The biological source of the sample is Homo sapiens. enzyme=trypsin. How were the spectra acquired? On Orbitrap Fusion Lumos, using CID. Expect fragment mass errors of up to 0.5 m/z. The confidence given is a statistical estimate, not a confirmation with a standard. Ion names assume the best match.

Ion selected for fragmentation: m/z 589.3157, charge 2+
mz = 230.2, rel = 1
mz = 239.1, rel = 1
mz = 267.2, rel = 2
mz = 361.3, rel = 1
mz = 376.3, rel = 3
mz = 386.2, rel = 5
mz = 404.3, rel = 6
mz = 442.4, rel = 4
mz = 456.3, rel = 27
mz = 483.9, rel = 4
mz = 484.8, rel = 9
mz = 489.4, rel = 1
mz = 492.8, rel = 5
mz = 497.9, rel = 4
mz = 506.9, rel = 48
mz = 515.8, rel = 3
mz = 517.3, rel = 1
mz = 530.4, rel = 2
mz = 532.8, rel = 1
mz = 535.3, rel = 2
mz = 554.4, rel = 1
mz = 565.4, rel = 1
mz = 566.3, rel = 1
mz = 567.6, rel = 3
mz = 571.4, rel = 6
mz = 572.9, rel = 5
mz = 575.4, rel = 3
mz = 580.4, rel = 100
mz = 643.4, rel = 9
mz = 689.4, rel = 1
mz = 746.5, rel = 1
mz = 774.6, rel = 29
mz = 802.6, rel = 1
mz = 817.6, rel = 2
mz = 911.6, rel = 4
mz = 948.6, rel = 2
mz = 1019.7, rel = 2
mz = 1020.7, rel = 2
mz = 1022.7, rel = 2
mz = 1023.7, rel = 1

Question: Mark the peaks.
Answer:
y2: 267.2
y3-H2O: 386.2
y3: 404.3
b7++ or b3-NH3: 456.3
b8++: 506.9
precursor-H2O++: 580.4
b5: 643.4
b6: 774.6
b7: 911.6

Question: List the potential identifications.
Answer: [+229.1629]-TAAGLMHTF, 0.98

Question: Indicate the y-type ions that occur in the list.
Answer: y2 and y3.

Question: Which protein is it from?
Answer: Selenide, water dikinase 1 (SEPHS1, P49903), residues 250 to 258; it is shared, with other genes numbering 1.

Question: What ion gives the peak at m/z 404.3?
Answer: m/z 404.3 is assigned as y3, that is, the last 3 residues (HTF), charge 1+.

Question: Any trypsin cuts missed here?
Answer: Count: 0.